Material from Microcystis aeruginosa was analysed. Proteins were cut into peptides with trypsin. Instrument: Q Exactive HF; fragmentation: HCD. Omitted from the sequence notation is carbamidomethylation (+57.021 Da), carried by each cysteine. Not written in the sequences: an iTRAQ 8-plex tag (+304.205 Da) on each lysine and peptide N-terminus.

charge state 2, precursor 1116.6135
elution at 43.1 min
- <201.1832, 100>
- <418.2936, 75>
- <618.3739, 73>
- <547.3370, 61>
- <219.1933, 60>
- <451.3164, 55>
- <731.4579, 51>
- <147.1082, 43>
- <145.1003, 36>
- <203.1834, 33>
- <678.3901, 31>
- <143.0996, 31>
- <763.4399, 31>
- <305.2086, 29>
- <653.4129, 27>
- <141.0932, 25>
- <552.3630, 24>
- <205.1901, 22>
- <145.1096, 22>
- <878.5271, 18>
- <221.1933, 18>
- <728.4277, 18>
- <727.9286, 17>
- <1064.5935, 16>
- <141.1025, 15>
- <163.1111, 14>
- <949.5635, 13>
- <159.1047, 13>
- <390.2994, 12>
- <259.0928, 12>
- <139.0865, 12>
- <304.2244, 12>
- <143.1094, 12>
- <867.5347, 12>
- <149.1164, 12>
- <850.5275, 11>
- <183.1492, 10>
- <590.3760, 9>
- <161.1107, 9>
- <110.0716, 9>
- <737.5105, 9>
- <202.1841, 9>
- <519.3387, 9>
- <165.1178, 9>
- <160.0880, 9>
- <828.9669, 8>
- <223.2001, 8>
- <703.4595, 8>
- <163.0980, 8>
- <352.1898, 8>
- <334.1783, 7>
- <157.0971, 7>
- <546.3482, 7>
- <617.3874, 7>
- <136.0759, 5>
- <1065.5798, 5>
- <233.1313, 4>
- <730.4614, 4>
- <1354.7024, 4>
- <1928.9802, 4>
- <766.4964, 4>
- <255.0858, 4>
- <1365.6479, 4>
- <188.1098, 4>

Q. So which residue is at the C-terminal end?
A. Lysine [K].

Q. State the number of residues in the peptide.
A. Residue count: 15.

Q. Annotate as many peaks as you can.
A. a1 (390.2994), b1 (418.2936), y1 (451.3164), a2 (519.3387), b2 (547.3370), y2 (552.3630), a3 (590.3760), b3 (618.3739), y3 (653.4129), a4 (703.4595), b4 (731.4579), y4 (766.4964), a5 (850.5275), y5 (867.5347), b5 (878.5271), b6 (949.5635), b7 (1064.5935), y10 (1354.7024)

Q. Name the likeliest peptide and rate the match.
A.
1. LQ(deam)ALFADEGDTITTK: 99%

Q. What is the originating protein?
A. RNA-binding protein (MAE_02510, B0JM56), residues 20 to 34.

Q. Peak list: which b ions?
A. b1, b2, b3, b4, b5, b6 and b7.

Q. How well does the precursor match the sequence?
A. The error is -1.0 ppm relative to the theoretical m/z of 1116.6146.